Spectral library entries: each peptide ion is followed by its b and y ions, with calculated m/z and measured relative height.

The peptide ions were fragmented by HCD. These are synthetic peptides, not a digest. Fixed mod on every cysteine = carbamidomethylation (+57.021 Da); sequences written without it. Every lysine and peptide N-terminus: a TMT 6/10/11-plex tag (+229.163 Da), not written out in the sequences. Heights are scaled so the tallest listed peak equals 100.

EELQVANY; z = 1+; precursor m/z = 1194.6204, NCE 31
359.213[10] = b_1
488.255[34] = b_2
601.339[35] = b_3
729.398[100] = b_4
828.466[48] = b_5
899.504[28] = b_6
1013.547[13] = b_7

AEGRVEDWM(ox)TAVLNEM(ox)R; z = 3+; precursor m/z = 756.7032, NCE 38
175.119[20] = y_1
301.207[4] = b_1
322.154[7] = y_2
322.190[5] = b_4²⁺
430.250[7] = b_2
436.245[13] = b_6²⁺
493.759[100] = b_7²⁺
586.799[7] = b_8²⁺
660.316[4] = b_9²⁺
678.324[2] = y_5
710.840[4] = b_10²⁺
746.359[11] = b_11²⁺
795.893[9] = b_12²⁺
848.429[4] = y_7
852.435[4] = b_13²⁺
909.456[5] = b_14²⁺
973.978[2] = b_15²⁺
986.510[5] = b_7

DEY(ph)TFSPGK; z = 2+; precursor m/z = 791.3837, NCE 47
345.197[100] = b_1
376.276[32] = y_1
433.297[14] = y_2
474.240[63] = b_2
530.350[67] = y_3
617.382[20] = y_4
619.289[1] = y_8²⁺
717.269[20] = b_3
764.450[4] = y_5
818.317[9] = b_4
865.498[2] = y_6
965.385[4] = b_5
1052.417[1] = b_6

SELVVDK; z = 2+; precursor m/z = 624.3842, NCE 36
317.202[17] = b_1
376.276[100] = y_1
446.245[46] = b_2
491.303[31] = y_2
559.329[48] = b_3
590.371[36] = y_3
658.397[54] = b_4
689.440[23] = y_4
757.466[27] = b_5
802.524[24] = y_5
872.493[53] = b_6
931.566[10] = y_6

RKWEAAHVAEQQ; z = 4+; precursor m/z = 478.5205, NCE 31
147.076[7] = y_1
275.135[1] = y_2
400.913[3] = b_6³⁺
446.600[100] = b_7³⁺
479.622[37] = b_8³⁺
503.301[46] = b_9³⁺
529.829[1] = b_4²⁺
546.316[52] = b_10³⁺
589.002[20] = b_11³⁺
600.866[14] = b_6²⁺
669.396[41] = b_7²⁺
718.930[5] = b_8²⁺
754.449[3] = b_9²⁺
818.970[7] = b_10²⁺

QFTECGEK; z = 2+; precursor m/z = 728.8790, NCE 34
358.229[100] = b_1
376.276[57] = y_1
505.297[38] = b_2
562.340[35] = y_3
606.345[25] = b_3
722.370[58] = y_4
735.387[32] = b_4
851.413[32] = y_5
895.418[18] = b_5
952.461[53] = y_6
1081.482[27] = b_7
1099.529[59] = y_7

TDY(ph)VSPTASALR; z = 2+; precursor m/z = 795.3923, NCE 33
175.119[100] = y_1
288.203[11] = y_2
331.218[43] = b_1
359.240[20] = y_3
446.245[84] = b_2
517.309[21] = y_5
689.274[20] = b_3
715.410[62] = y_7
788.343[27] = b_4
802.442[50] = y_8
875.375[47] = b_5
901.510[21] = y_9
1144.540[64] = y_10
1259.567[27] = y_11
1415.666[24] = b_11

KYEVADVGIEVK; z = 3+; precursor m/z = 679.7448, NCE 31
375.749[1] = b_2²⁺
376.276[17] = y_1
440.271[20] = b_3²⁺
475.344[19] = y_2
489.805[15] = b_4²⁺
525.323[12] = b_5²⁺
582.837[100] = b_6²⁺
604.387[28] = y_3
632.371[45] = b_7²⁺
660.882[51] = b_8²⁺
717.424[29] = b_9²⁺
774.492[34] = y_5
781.945[32] = b_10²⁺
831.479[8] = b_11²⁺
873.561[20] = y_6
879.534[1] = b_3
988.588[8] = y_7
1059.625[5] = y_8
1158.693[4] = y_9
1164.667[6] = b_6
1263.735[1] = b_7
1320.756[4] = b_8